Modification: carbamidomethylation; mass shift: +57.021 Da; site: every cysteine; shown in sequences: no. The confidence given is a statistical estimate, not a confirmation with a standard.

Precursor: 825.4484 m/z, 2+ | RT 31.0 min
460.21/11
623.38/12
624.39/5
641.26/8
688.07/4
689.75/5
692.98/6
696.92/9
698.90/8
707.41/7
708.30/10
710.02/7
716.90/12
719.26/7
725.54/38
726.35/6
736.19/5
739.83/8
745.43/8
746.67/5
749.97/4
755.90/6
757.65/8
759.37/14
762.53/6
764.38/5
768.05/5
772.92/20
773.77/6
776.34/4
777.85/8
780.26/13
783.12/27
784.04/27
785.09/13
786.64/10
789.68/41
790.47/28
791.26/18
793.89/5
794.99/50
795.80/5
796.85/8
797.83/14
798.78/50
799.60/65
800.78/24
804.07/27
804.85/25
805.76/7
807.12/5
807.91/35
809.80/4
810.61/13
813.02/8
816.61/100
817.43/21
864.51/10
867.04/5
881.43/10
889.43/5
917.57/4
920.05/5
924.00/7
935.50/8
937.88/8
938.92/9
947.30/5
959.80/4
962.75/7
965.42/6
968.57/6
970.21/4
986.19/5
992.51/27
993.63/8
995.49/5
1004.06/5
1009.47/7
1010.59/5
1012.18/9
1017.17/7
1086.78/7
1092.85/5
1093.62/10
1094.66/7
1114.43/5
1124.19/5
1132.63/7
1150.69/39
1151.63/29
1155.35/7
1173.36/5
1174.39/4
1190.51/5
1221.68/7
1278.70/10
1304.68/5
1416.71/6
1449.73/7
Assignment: SIGNGAGTGAQLYLLSK
Match probability: 0.99
Elemental formula: C72H120N20O24; Calculated mass: 1648.8784 Da; Mass error: +2.3 ppm; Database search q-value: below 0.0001; Precursor neutral mass: 1648.882 Da
Assignments: {"p-H2O(2+)": 816.61, "y(11)": 1150.69, "y(15)(2+)": 725.54, "y(11) isotope": 1151.63, "y(9)": 992.51, "y(5)": 623.38, "y(4)": 460.21, "y(7)": 864.51, "y(13)": 1278.70, "y(10)": 1093.62, "y(14)(2+)": 696.92, "y(9) isotope": 993.63, "b(8)-NH3": 641.26, "y(8)": 935.50, "b(12)-H2O": 1009.47, "y(12)": 1221.68, "y(15)": 1449.73, "y(10) isotope": 1094.66, "y(11)-H2O": 1132.63, "b(15)": 1416.71, "y(5) isotope": 624.39, "b(13)": 1190.51, "y(8)-H2O": 917.57}

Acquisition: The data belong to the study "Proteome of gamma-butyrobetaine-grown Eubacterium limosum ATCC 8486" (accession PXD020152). organism=Eubacterium limosum. Sample details: strain: ATCC 8486; genome: CP019962.1; material: cells; treatment: gamma-butyrobetaine as growth substrate; dose: 50 mM; medium: defined anaerobic low salt medium. The protease here was trypsin. MS/MS acquired on Orbitrap Fusion. Fragments were measured at unit resolution, so match them within 0.5 m/z.